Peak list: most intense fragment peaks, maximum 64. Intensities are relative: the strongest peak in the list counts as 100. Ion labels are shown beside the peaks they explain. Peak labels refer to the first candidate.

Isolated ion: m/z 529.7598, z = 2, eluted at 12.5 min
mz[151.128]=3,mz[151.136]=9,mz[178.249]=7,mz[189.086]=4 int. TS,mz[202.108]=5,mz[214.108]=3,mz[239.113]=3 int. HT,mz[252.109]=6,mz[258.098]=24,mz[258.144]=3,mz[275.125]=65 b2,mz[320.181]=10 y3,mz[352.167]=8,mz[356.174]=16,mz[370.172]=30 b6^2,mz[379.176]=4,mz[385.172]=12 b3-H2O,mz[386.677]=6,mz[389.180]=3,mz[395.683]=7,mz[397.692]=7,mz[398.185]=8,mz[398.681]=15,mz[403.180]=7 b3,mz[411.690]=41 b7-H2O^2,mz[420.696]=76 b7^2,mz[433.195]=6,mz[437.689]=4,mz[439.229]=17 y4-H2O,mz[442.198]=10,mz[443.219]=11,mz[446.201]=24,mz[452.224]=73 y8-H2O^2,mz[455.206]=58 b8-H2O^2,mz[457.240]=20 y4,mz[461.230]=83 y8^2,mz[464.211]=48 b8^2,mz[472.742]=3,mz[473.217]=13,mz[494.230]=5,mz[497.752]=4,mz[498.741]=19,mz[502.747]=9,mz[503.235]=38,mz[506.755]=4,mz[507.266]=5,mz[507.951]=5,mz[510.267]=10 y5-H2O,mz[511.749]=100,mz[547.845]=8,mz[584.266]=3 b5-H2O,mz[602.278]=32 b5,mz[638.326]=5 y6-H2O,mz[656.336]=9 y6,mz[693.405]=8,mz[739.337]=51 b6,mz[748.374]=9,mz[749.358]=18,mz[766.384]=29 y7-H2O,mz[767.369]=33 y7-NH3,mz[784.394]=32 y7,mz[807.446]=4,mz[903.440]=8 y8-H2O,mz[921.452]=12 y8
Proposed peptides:
* HHQQAHTSL [99%]
PTMs: none
Precursor error: -0.3 ppm
Backbone bonds with an ion: 7 of 8
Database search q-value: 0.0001
Protein match: Ubiquitin-like modifier-activating enzyme 7 (UBA7, P41226)
Residues: 632-640
Stretches of unproven order: Q4-A5

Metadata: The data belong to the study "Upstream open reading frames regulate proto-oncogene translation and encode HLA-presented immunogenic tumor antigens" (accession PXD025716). The sample originates from Homo sapiens. Recorded for this sample: material: CD34-enriched hematopoietic progenitor cells from mobilized blood; clinical group: benign (no hematological malignancy); extract: HLA class I peptides (W6/32 immunoaffinity); method: nano-LC-MS/MS, Orbitrap Fusion Lumos, CID, positive. Undigested sample; no protease applied. Peptide fragmentation: CID.